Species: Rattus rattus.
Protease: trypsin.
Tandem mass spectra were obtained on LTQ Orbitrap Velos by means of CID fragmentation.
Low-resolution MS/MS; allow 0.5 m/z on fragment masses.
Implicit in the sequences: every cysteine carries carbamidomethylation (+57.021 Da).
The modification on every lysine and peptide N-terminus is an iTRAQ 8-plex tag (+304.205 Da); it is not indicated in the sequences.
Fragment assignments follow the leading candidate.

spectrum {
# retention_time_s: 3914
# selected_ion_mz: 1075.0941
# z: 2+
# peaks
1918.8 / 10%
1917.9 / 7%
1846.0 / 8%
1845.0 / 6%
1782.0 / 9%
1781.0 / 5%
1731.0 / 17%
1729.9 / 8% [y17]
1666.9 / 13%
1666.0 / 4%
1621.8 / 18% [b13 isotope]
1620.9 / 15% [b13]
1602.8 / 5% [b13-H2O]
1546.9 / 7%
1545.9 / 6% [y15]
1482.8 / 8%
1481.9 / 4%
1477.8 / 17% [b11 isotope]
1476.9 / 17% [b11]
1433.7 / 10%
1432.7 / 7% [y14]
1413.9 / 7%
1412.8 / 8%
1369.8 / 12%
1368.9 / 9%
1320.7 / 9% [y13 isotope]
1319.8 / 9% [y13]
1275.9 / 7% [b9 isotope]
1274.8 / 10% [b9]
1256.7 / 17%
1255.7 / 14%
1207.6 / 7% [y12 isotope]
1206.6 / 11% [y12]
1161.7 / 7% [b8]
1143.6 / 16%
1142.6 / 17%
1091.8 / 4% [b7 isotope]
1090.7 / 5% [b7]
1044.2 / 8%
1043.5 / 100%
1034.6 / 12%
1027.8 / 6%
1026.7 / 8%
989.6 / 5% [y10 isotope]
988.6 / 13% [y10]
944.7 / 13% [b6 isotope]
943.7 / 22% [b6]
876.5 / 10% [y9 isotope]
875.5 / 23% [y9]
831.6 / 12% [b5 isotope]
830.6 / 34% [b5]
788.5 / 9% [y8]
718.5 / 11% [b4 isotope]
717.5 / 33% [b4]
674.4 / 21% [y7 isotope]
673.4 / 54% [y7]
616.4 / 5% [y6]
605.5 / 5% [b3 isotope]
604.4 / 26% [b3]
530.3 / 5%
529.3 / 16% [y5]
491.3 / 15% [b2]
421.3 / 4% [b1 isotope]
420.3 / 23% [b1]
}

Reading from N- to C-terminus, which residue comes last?
R, that is, arginine.

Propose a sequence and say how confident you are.
DALLLLM[+15.9949]ALSDGSPTVGR
Confidence: 0.99